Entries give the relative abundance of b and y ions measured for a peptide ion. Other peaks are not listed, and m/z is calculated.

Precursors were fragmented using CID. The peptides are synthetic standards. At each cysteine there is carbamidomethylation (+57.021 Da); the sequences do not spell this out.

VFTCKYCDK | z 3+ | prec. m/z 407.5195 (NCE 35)
* (147.113,3) = y1
* (211.589,1) = y3^2+
* (247.144,38) = b2
* (262.140,2) = y2
* (293.121,4) = y4^2+
* (318.662,1) = b5^2+
* (348.192,3) = b3
* (357.168,2) = y5^2+
* (400.194,1) = b6^2+
* (422.170,2) = y3
* (437.183,10) = y6^2+
* (480.209,2) = b7^2+
* (508.222,1) = b4
* (537.723,6) = b8^2+
* (561.241,100) = y8^2+
* (585.234,4) = y4
* (636.317,1) = b5
* (713.329,2) = y5
* (799.381,1) = b6
* (873.359,1) = y6
* (959.411,1) = b7
* (974.407,1) = y7

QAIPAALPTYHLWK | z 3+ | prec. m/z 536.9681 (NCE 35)
* (200.103,5) = b2
* (292.171,2) = y4^2+
* (313.187,11) = b3
* (333.192,5) = y2
* (410.240,1) = b4
* (424.227,3) = y6^2+
* (446.276,3) = y3
* (472.753,67) = y7^2+
* (481.277,3) = b5
* (529.295,20) = y8^2+
* (552.314,9) = b6
* (564.814,7) = y9^2+
* (582.314,2) = b11^2+
* (583.335,6) = y4
* (600.332,11) = y10^2+
* (648.859,100) = y11^2+
* (665.398,9) = b7
* (705.401,27) = y12^2+
* (740.919,8) = y13^2+
* (746.398,4) = y5
* (762.451,3) = b8
* (847.446,5) = y6
* (863.499,1) = b9
* (944.499,31) = y7
* (1057.583,1) = y8
* (1128.620,1) = y9
* (1199.657,1) = y10

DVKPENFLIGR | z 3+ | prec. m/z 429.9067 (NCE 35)
* (172.102,1) = b3^2+
* (173.116,3) = y3^2+
* (175.119,1) = y1
* (215.103,9) = b2
* (229.658,10) = y4^2+
* (232.140,24) = y2
* (303.192,8) = y5^2+
* (342.172,5) = b6^2+
* (343.198,4) = b3
* (345.224,100) = y3
* (360.214,2) = y6^2+
* (415.706,52) = b7^2+
* (424.735,1) = y7^2+
* (458.309,65) = y4
* (472.248,35) = b8^2+
* (528.790,25) = b9^2+
* (537.309,60) = y9^2+
* (569.293,2) = b5
* (605.377,5) = y5
* (683.336,18) = b6
* (719.420,1) = y6
* (830.404,25) = b7
* (848.462,1) = y7
* (943.488,4) = b8
* (945.515,1) = y8

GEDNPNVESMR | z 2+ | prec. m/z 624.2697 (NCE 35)
* (175.119,1) = y1
* (187.071,3) = b2
* (302.098,5) = b3
* (306.159,4) = y2
* (311.155,1) = y5^2+
* (368.176,1) = y6^2+
* (393.191,31) = y3
* (416.141,16) = b4
* (416.703,23) = y7^2+
* (473.724,8) = y8^2+
* (513.194,4) = b5
* (522.234,70) = y4
* (531.238,9) = y9^2+
* (621.302,1) = y5
* (627.237,1) = b6
* (726.305,17) = b7
* (735.345,10) = y6
* (832.398,100) = y7
* (855.348,10) = b8
* (942.380,2) = b9
* (946.441,10) = y8
* (1061.468,10) = y9
* (1073.420,3) = b10

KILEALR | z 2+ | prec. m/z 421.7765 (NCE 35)
* (175.119,4) = y1
* (242.186,6) = b2
* (278.179,1) = b5^2+
* (288.203,2) = y2
* (301.187,1) = y5^2+
* (334.721,1) = b6^2+
* (355.270,3) = b3
* (357.729,1) = y6^2+
* (359.240,11) = y3
* (484.313,2) = b4
* (488.283,18) = y4
* (555.350,1) = b5
* (601.367,100) = y5
* (668.434,2) = b6
* (714.451,67) = y6

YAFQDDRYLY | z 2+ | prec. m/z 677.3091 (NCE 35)
* (235.108,6) = b2
* (295.165,8) = y2
* (365.182,1) = y5^2+
* (382.176,5) = b3
* (422.695,1) = y6^2+
* (448.698,2) = b7^2+
* (458.229,2) = y3
* (486.725,1) = y7^2+
* (510.235,5) = b4
* (530.230,36) = b8^2+
* (560.259,34) = y8^2+
* (586.772,100) = b9^2+
* (595.777,2) = y9^2+
* (614.330,4) = y4
* (625.262,6) = b5
* (729.357,10) = y5
* (740.289,2) = b6
* (844.384,22) = y6
* (896.390,13) = b7
* (972.442,15) = y7
* (1059.453,32) = b8
* (1119.510,14) = y8
* (1172.537,30) = b9
* (1190.548,2) = y9